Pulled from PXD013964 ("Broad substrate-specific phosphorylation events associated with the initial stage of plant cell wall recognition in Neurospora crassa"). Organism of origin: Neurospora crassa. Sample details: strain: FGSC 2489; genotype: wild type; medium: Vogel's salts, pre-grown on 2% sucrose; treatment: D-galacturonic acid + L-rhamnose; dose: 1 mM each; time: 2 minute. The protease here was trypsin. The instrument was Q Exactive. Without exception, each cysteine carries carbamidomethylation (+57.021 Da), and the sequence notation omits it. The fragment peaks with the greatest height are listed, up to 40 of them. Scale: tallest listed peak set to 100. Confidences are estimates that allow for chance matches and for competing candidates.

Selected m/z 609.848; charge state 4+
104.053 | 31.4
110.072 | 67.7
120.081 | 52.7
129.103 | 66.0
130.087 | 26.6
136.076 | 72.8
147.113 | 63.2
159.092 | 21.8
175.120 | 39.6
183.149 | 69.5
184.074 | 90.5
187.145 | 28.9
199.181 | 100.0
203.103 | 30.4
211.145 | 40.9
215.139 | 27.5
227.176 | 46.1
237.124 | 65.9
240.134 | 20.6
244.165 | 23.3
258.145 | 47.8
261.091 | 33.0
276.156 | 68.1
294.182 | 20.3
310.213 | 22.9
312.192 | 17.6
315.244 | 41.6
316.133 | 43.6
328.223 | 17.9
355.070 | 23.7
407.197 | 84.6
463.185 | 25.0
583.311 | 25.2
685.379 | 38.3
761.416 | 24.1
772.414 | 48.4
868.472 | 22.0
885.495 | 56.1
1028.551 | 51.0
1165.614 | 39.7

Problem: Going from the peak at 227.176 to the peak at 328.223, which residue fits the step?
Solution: gap=101.047; residue=threonine (T); residue mass=101.048

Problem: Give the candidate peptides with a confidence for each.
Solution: LLTYPLTIGSVLHE(+14.02)LSPYHIR
Certainty: fairly confident
Other contenders: nothing close

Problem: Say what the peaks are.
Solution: 110.072 is imm H; 136.076 is imm Y; 175.120 is y_1; 183.149 is int PL-CO; 187.145 is int LT-CO; 199.181 is a_2; 211.145 is int PL; 215.139 is int LT; 227.176 is b_2; 258.145 is y_6³⁺; 294.182 is int PLT-H2O; 310.213 is b_3-H2O; 312.192 is int PLT; 328.223 is b_3; 583.311 is y_9²⁺; 685.379 is y_5; 761.416 is y_13²⁺; 772.414 is y_6; 868.472 is y_15²⁺; 885.495 is y_7; 1028.551 is y_8; 1165.614 is y_9

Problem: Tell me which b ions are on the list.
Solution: b2 and b3.

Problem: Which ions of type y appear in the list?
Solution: y1, y5, y6, y7, y8, y9, y13 and y15.

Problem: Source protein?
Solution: mRNA processing protein (NCU00395, Q7RYR5), residues 263 to 283.